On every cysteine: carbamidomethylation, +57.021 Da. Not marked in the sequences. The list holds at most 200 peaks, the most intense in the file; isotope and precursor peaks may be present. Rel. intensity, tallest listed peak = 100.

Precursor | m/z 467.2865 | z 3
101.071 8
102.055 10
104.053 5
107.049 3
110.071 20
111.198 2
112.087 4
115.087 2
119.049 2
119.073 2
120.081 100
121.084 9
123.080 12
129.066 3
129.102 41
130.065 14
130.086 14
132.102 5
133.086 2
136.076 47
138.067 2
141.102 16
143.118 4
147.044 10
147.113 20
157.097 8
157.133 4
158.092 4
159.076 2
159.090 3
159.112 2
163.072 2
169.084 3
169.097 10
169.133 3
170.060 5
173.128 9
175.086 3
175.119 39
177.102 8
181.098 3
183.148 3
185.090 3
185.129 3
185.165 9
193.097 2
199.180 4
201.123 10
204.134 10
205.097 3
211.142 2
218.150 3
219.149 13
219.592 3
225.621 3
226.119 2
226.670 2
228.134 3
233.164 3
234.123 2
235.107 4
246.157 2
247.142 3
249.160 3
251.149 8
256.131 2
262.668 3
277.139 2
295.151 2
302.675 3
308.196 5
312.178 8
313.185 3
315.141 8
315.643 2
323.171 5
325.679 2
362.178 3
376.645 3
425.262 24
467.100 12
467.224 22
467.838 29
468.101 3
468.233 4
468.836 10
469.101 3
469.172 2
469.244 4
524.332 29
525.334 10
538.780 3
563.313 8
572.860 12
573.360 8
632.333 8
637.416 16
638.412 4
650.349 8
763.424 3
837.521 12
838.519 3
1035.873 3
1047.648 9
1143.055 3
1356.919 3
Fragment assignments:
| m/z | ion |
|---|---|
| 175.119 | y(1) +R |
| 312.178 | y(2) +H |
| 425.262 | y(3) +L |
| 524.332 | y(4) +V |
| 262.668 | y(4)++ |
| 637.416 | y(5) +L |
| 837.521 | y(7) +SL |
| 1047.648 | y(9) +PL |
| 572.860 | y(10)++ +P |
| 169.097 | b(2) +PA |
| 256.131 | b(3) +S |
| 563.313 | b(6) +PPL |
| 650.349 | b(7) +S |
| 763.424 | b(8) +L |
| 158.092 | y(1)-NH3 |
| 295.151 | y(2)-NH3 |
| 632.333 | b(7)-H2O |
| 141.102 | a(2) |
| 228.134 | a(3) |
| 308.196 | PPL internal |
| 110.071 | imm(H) |
| 112.087 | imm(R-NH3) |
| 525.334 | y(4) iso1 |
| 573.360 | y(10)++ iso1 |
| 838.519 | y(7) iso1 |
Rank 1: PASPPLSLLVLHR (very strong, 99%)
PTMs: none
Molecular formula: C65H110N18O16
Bond coverage: 10 of 12
Source protein: Aminoacyl tRNA synthase complex-interacting multifunctional protein 2 (AIMP2, Q13155)
Position in protein: 128-140

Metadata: Material from Homo sapiens was analysed. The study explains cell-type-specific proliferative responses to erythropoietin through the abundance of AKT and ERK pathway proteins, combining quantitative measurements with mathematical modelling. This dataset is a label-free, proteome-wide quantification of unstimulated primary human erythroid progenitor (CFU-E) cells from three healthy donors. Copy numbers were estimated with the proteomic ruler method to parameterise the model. Experimental condition: strain: primary erythroid progenitor (CFU-E) cells; material: whole cell lysate; clinical group: healthy donor; treatment: unstimulated, growth factor deprived; method: label-free LC-MS/MS, Q Exactive. These are HCD spectra.